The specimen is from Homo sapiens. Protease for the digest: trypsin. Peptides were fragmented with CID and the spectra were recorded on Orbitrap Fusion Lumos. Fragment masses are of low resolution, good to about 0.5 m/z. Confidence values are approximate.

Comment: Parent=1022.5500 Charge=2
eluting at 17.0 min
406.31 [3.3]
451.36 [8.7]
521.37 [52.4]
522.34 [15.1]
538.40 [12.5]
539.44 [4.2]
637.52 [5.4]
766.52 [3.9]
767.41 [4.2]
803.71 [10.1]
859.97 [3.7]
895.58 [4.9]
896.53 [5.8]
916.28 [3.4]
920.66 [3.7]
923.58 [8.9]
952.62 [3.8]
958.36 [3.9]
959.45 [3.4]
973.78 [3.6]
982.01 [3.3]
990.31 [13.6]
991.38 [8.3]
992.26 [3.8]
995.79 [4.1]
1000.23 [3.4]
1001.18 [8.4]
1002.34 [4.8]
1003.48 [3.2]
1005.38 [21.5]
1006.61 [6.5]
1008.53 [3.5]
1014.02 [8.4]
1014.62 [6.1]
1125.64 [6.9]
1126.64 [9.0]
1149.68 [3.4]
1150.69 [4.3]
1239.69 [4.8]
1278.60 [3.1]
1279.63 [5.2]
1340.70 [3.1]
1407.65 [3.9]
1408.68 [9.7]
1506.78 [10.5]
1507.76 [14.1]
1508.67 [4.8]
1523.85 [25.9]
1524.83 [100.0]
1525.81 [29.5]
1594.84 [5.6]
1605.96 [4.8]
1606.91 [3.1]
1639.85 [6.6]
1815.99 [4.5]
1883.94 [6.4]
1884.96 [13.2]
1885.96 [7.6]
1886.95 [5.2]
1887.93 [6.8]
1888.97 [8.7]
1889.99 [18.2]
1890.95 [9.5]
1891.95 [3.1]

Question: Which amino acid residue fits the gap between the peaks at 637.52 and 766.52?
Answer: gap=129.00; residue=glutamate (E); residue mass=129.04

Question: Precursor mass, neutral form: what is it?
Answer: 2043.085 Da, from (m/z − 1.00728) × 2.

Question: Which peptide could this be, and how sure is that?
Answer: [+304.2071]-TDPSTLTEEEVSK[+304.2071]
Chance of being right: 0.99

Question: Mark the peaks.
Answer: b2 at 521.37; y11 at 1523.85; b2 M+1 at 522.34; y2 at 538.40; b11 at 1506.78; y1 at 451.36; y7 at 1125.64; y3 at 637.52; y5 at 895.58; y2 M+1 at 539.44; b10 at 1407.65; y4 at 766.52; b8 at 1149.68; b1 at 406.31; b9 at 1278.60

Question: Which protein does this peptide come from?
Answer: Monofunctional C1-tetrahydrofolate synthase, mitochondrial (MTHFD1L, Q6UB35), residues 548 to 560.

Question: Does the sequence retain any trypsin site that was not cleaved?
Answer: None.